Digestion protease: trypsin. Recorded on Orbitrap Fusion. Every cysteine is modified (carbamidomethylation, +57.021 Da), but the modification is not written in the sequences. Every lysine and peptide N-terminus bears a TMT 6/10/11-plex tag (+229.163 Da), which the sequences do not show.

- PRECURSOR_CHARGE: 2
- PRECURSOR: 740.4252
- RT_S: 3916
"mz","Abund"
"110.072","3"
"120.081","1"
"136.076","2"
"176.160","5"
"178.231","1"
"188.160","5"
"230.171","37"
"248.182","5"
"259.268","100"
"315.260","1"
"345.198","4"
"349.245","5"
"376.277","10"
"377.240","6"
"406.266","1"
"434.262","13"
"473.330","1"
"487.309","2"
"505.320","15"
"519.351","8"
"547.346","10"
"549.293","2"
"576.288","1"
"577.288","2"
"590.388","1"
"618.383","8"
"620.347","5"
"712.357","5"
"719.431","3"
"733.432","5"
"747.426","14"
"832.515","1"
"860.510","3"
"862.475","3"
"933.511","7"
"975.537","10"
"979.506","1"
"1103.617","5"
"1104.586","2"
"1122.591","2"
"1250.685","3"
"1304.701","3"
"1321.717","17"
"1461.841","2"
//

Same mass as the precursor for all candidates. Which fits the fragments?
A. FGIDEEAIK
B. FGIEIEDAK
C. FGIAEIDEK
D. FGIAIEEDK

C
b and y ions matched to peaks: 7 for A, 7 for B, 15 for C and 11 for D.

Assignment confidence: secure
Peak assignments: whole tag (230.171), y2 (505.320), b5 (747.426), b2 (434.262), y1 (376.277), b7 (975.537), b3 (547.346), a3 (519.351), b4 (618.383), y6 (933.511), b1 (377.240), y3 (620.347), a1 (349.245), y8 (1103.617), y4 (733.432), a5 (719.431), y5 (862.475), b6 (860.510), b8 (1104.586), y2-18 (487.309), Imm-F (120.081), a2 (406.266), a4 (590.388), a6 (832.515)